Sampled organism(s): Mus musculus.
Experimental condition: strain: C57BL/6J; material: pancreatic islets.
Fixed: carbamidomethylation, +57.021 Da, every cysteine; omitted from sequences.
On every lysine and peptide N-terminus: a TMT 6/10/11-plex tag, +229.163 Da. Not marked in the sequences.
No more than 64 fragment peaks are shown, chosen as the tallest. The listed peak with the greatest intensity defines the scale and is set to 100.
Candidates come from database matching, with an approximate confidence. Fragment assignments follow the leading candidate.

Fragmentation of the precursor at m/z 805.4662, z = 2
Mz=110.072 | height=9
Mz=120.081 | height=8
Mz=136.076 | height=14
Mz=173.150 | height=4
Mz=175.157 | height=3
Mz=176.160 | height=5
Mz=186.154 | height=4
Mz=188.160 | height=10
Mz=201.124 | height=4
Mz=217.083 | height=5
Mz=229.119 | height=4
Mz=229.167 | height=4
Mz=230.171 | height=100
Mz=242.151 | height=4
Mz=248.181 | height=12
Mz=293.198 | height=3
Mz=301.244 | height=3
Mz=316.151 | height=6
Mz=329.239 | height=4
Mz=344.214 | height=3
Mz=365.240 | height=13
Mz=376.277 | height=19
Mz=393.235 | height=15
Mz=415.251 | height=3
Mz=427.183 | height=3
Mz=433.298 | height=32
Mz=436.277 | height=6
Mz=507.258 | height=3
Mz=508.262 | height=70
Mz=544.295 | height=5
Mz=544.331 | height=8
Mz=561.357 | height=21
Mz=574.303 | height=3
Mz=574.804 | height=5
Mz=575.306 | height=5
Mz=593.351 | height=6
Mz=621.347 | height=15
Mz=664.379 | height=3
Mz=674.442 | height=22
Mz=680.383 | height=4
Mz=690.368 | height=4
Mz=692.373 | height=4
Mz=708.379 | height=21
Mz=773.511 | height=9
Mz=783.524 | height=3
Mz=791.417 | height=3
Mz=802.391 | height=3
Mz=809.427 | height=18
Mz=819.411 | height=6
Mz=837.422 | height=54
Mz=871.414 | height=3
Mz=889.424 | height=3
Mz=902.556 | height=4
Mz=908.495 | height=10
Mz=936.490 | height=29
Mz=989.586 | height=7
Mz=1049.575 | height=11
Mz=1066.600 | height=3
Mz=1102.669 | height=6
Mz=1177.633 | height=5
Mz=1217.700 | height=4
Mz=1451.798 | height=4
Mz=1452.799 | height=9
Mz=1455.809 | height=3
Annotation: 136.076 -> immonium Y, 201.124 -> LS internal, 217.083 -> SE internal, 229.119 -> N(deam)L internal, 230.171 -> tag ion, 242.151 -> LQ internal, 316.151 -> N(deam)LS internal, 365.240 -> a1, 376.277 -> y1, 393.235 -> b1, 433.298 -> y2, 508.262 -> b2, 544.331 -> y3-NH3, 561.357 -> y3, 593.351 -> a3, 621.347 -> b3, 674.442 -> y4, 680.383 -> a4, 690.368 -> b4-H2O, 708.379 -> b4, 773.511 -> y5, 809.427 -> a5, 819.411 -> b5-H2O, 837.422 -> b5, 902.556 -> y6, 908.495 -> a6, 936.490 -> b6, 989.586 -> y7, 1049.575 -> b7, 1102.669 -> y8, 1177.633 -> b8, 1217.700 -> y9
Top candidate: YN(deam)LSEVLQGK 0.99
Mods: deamidation on N2; Monoisotopic mass: 1608.9129 Da; Precursor neutral mass: 1608.918 Da